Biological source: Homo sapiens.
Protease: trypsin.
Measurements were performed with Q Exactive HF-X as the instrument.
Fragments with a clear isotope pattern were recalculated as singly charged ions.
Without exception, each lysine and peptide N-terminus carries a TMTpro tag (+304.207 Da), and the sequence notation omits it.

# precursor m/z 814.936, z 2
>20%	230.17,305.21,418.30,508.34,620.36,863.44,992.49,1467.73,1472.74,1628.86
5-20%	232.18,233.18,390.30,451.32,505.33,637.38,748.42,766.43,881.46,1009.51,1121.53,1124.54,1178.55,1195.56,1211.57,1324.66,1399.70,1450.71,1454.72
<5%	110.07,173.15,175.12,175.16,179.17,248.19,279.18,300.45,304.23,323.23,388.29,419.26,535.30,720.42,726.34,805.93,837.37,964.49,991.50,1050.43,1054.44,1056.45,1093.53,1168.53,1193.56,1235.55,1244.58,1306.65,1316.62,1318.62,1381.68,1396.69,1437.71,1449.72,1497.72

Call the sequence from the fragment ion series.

The uncharged mass of the precursor at m/z 814.936 (2+) is 1627.857 Da.

Reading from the C-terminal end, the y series starts at water plus a proton (19.018):
y1 451.32: +432.30 = K(+304.21)
y2 508.34: +57.02 = G
y3 637.38: +129.04 = E
y4 766.43: +129.05 = E
y5 881.46: +115.03 = D
y6 1009.51: +128.05 = Q
y7 1124.54: +115.03 = D
y8 1211.57: +87.03 = S
Subtracting the last y ion from MH+: 417.29 = L/I with the terminal +304.21

Series: b; read from: N-terminus; start: a proton (1.007):
b1 418.30: +417.29 = L/I with the terminal +304.21
b2 505.33: +87.03 = S
b3 620.36: +115.03 = D
b4 748.42: +128.06 = Q
b5 863.44: +115.02 = D
b6 992.49: +129.05 = E
b7 1121.53: +129.04 = E
b8 1178.55: +57.02 = G
What is left from the last b ion to MH+ less water: 432.30 = K(+304.21)

This spectrum was matched to LSDQDEEGK, which has a computed mass of 1627.855 Da. These steps cannot tell L from I.

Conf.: secure, 99%
Peak annotations: tag ion at 305.21, a1 at 390.30, b1 at 418.30, y1 at 451.32, b2 at 505.33, y2 at 508.34, b3 at 620.36, y3 at 637.38, a4 at 720.42, b4 at 748.42, y4 at 766.43, precursor-H2O 2+ at 805.93, b5 at 863.44, y5 at 881.46, a6 at 964.49, y6-H2O at 991.50, b6 at 992.49, y6 at 1009.51, a7 at 1093.53, b7 at 1121.53, y7 at 1124.54, b8 at 1178.55, y8-H2O at 1193.56, y8 at 1211.57, precursor at 1628.86